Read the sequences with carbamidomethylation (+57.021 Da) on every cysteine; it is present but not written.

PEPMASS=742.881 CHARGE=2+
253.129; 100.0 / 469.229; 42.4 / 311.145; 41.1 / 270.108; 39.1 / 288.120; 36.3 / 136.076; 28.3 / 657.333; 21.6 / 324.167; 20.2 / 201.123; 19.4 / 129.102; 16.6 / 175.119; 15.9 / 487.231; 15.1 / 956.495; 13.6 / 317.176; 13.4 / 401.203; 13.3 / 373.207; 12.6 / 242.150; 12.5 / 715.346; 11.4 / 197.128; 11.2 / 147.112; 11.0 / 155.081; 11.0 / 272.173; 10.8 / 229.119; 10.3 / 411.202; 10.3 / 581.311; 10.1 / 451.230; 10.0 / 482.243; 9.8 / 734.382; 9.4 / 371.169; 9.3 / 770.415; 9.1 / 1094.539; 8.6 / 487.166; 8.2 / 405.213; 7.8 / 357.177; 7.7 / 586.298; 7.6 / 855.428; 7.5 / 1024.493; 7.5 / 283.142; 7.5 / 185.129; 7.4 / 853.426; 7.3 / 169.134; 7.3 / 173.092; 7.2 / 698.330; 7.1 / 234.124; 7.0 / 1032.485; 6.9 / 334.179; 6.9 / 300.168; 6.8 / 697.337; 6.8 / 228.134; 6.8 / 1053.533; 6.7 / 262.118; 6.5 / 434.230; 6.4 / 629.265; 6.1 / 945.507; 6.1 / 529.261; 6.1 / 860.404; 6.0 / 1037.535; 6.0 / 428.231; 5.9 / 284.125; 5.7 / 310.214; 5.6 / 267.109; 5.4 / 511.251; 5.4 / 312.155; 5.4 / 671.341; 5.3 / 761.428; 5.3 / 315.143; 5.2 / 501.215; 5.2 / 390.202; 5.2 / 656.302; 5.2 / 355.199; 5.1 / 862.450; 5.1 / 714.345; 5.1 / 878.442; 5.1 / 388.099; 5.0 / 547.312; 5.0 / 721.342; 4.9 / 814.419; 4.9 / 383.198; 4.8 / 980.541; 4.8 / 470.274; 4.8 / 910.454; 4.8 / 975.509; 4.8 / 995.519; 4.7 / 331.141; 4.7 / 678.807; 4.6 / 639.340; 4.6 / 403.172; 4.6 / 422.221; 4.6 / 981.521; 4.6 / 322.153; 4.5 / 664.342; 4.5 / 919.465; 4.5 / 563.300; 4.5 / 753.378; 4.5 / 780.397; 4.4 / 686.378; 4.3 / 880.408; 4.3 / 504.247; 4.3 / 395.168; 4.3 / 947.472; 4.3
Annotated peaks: 253.13 [y(2)], 270.11 [b(3)-H2O], 288.12 [b(3)], 136.08 [Imm-Y], 657.33 [y(6)], 324.17 [y(3)], 487.23 [y(4)], 956.50 [y(8)], 401.20 [b(4)], 373.21 [a(4)], 715.35 [b(6)], 155.08 [b(2)-H2O], 770.42 [y(7)], 405.21 [internal AVYA], 357.18 [internal DLQ], 586.30 [y(5)], 173.09 [b(2)], 334.18 [internal AVY], 697.34 [b(6)-H2O], 529.26 [b(5)], 428.23 [internal LQW], 511.25 [b(5)-H2O], 383.20 [b(4)-H2O], 470.27 [internal WIAV]
Top hit: ATDLQWIAVYAPH, 0.99
Modified residues: none; Theoretical neutral mass: 1483.7460 Da; Bond coverage: 10 of 12; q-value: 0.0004; Protein match: NAD(P)-binding domain-containing protein (g.32845, A0A1B6FYX7); Neutral mass: 1483.747 Da; Specificity: one end was not made by the enzyme; Residues the ladder does not order: A1-T2, P12-H13

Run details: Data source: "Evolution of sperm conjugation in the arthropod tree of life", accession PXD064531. Sample conditions: organism: Cuerna striata; material: spermatostyles (pooled from several males); extract: SDS-PAGE gel slice, in-gel tryptic digest; fraction: gel slice 3. The protease used was trypsin. Acquisition was done on Orbitrap Fusion Lumos.